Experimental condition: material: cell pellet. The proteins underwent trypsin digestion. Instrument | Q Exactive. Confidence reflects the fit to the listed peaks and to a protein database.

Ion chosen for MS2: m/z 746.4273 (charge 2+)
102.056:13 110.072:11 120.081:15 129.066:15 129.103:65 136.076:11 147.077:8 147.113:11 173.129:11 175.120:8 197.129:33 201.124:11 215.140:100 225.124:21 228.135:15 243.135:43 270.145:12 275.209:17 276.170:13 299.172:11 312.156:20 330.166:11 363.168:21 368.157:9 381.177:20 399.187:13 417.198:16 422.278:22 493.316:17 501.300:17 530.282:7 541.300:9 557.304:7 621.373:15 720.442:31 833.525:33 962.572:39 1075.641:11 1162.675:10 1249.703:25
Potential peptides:
  ELSSLEIVQAFKK, 99%
Modifications: none | Chemical formula: C68H114N16O21 | Theoretical neutral mass: 1490.8344 Da | Precursor error: +3.8 ppm | Bonds covered: 11 of 12 | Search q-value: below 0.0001 | Observed mass: 1490.840 Da
What each peak is: y1 147.113 | y2 275.209 | y3 422.278 | y4 493.316 | y5 621.373 | y6 720.442 | y7 833.525 | y8 962.572 | y9 1075.641 | y10 1162.675 | y11 1249.703 | b2 243.135 | b3 330.166 | b4 417.198 | b5 530.282 | y1-H2O 129.103 | b2-H2O 225.124 | b3-H2O 312.156 | b4-H2O 399.187 | a1 102.056 | a2 215.140 | internal LS-CO 173.129 | internal LS 201.124 | internal VQ 228.135 | internal FK 276.170 | internal VQA 299.172 | immonium F 120.081